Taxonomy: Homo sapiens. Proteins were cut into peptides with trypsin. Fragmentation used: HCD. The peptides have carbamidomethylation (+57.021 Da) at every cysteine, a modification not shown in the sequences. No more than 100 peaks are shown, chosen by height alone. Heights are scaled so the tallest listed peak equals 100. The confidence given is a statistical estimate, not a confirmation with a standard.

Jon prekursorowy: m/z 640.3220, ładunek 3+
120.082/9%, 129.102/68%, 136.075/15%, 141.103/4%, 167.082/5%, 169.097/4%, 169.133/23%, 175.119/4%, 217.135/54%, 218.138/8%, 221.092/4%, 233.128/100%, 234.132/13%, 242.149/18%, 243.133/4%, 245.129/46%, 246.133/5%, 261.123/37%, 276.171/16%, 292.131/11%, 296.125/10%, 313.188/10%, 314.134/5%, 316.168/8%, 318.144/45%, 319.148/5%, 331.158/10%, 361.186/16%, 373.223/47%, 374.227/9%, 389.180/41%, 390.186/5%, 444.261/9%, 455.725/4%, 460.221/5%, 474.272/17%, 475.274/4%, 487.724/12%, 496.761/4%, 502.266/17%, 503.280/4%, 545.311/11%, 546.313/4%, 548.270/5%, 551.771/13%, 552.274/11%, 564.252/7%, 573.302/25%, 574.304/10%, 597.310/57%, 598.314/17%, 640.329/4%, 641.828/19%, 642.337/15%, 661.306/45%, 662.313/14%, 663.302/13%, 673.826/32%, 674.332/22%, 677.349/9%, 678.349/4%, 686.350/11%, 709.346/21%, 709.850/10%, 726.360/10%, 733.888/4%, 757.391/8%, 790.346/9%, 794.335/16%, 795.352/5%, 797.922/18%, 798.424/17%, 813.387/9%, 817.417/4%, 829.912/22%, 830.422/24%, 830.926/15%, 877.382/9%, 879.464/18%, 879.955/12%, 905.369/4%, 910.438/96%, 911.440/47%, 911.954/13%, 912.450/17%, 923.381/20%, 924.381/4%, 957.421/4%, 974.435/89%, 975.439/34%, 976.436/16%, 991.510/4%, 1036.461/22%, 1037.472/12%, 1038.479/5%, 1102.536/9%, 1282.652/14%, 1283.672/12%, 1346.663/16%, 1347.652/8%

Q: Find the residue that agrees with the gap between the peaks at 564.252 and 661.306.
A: The step is 97.054; proline (P) has residue mass 97.053 and matches it.

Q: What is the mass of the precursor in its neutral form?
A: 1917.944 Da = 3 × (m/z − 1.00728).

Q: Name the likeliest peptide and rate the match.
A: PYGALAPFKPSEPGANM(+15.99)R
Confidence: very high
Other possibilities: none close

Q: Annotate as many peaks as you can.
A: 120.082 immonium F; 136.075 immonium Y; 141.103 internal AP-CO; 169.097 internal AP; 175.119 y1; 221.092 internal YG; 233.128 a2; 234.132 a2 iso1; 242.149 internal GAL; 245.129 internal PF; 246.133 internal PF iso1; 261.123 b2; 276.171 internal FK; 292.131 internal YGA; 296.125 internal PSE-H2O; 313.188 internal KPS; 314.134 internal PSE; 316.168 internal APF; 318.144 b3; 319.148 b3 iso1; 331.158 y6(2+); 361.186 a4; 373.223 internal PFK; 374.227 internal PFK iso1; 389.180 b4; 390.186 b4 iso1; 444.261 internal APFK; 455.725 y9-CH4SO(2+); 474.272 a5; 475.274 a5 iso1; 487.724 y9(2+); 502.266 b5; 545.311 a6; 546.313 a6 iso1; 551.771 y10(2+); 552.274 y10(2+) iso1; 564.252 y5; 573.302 b6; 574.304 b6 iso1; 597.310 y6-CH4SO; 598.314 y6-CH4SO iso1; 641.828 y12-CH4SO(2+); 661.306 y6; 662.313 y6 iso1; 673.826 y12(2+); 674.332 y12(2+) iso1; 677.349 y13-CH4SO(2+); 686.350 internal PFKPSE; 709.346 y13(2+); 709.850 y13(2+) iso1; 790.346 y7; 797.922 y16-CH4SO(2+); 798.424 y16-CH4SO(2+) iso1; 813.387 y8-CH4SO; 817.417 b8; 829.912 y16(2+); 830.422 y16(2+) iso1; 830.926 y16(2+) iso2; 877.382 y8; 910.438 y9-CH4SO; 911.440 y9-CH4SO iso1; 912.450 y9-CH4SO iso2; 957.421 y9-NH3; 974.435 y9; 975.439 y9 iso1; 976.436 y9 iso2; 1102.536 y10; 1282.652 y12-CH4SO; 1346.663 y12

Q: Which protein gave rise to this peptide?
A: Coiled-coil domain-containing protein 146 (CCDC146, Q8IYE0), residues 926 to 943.

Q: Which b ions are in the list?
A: b2, b3, b4, b5, b6 and b8.